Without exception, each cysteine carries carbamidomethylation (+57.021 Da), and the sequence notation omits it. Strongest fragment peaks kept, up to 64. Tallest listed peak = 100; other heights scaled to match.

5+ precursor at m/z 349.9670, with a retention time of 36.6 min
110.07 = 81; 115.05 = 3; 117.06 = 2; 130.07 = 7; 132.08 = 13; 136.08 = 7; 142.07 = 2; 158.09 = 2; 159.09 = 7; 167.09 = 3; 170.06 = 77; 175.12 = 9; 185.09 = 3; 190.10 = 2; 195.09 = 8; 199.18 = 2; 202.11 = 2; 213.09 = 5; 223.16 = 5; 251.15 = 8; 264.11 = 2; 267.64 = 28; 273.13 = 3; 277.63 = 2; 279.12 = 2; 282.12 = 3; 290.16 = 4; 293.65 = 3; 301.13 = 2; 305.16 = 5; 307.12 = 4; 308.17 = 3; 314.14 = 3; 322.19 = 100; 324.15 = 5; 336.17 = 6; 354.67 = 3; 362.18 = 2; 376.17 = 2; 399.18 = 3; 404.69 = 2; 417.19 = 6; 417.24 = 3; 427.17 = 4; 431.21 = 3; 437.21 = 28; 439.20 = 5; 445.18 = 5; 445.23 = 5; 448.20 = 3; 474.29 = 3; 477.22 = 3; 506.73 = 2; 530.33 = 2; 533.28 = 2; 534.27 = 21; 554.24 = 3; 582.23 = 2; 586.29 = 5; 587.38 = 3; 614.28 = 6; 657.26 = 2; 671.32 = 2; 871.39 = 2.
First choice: WHLGHHGSYHPN(deam)FR, 90%
Modifications: deamidation on N12
Calculated mass: 1744.7971 Da
Mass error: +0.9 ppm
Matched intensity: 64%
Backbone bonds with an ion: 6 of 13
Species: Homo sapiens
Assignments:
110.07 = 81 "immonium H"; 115.05 = 3 "none"; 117.06 = 2 "none"; 130.07 = 7 "none"; 132.08 = 13 "none"; 136.08 = 7 "immonium Y"; 142.07 = 2 "none"; 158.09 = 2 "y1-NH3"; 159.09 = 7 "immonium W"; 167.09 = 3 "int(GH-CO)"; 170.06 = 77 "none"; 175.12 = 9 "y1"; 185.09 = 3 "int(PN(deam)-CO)"; 190.10 = 2 "none"; 195.09 = 8 "int(GH)"; 199.18 = 2 "none"; 202.11 = 2 "none"; 213.09 = 5 "int(PN(deam))"; 223.16 = 5 "int(HL-CO)"; 251.15 = 8 "int(HL)"; 264.11 = 2 "int(HGS-H2O)"; 267.64 = 28 "y4^2+"; 273.13 = 3 "int(YH-CO)"; 277.63 = 2 "none"; 279.12 = 2 "none"; 282.12 = 3 "int(HGS)"; 290.16 = 4 "none"; 293.65 = 3 "none"; 301.13 = 2 "int(YH)"; 305.16 = 5 "y2-NH3"; 307.12 = 4 "none"; 308.17 = 3 "int(HLG)"; 314.14 = 3 "none"; 322.19 = 100 "y2"; 324.15 = 5 "b2"; 336.17 = 6 "y5^2+"; 354.67 = 3 "none"; 362.18 = 2 "none"; 376.17 = 2 "none"; 399.18 = 3 "none"; 404.69 = 2 "none"; 417.19 = 6 "none"; 417.24 = 3 "none"; 427.17 = 4 "none"; 431.21 = 3 "none"; 437.21 = 28 "y3"; 439.20 = 5 "none"; 445.18 = 5 "int(HGSY)"; 445.23 = 5 "int(HLGH)"; 448.20 = 3 "none"; 474.29 = 3 "none"; 477.22 = 3 "none"; 506.73 = 2 "none"; 530.33 = 2 "none"; 533.28 = 2 "none"; 534.27 = 21 "y4"; 554.24 = 3 "none"; 582.23 = 2 "none"; 586.29 = 5 "none"; 587.38 = 3 "none"; 614.28 = 6 "none"; 657.26 = 2 "none"; 671.32 = 2 "y5"; 871.39 = 2 "none".

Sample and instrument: Organism(s): Homo sapiens. The sample was digested using trypsin. Fragmentation used: HCD.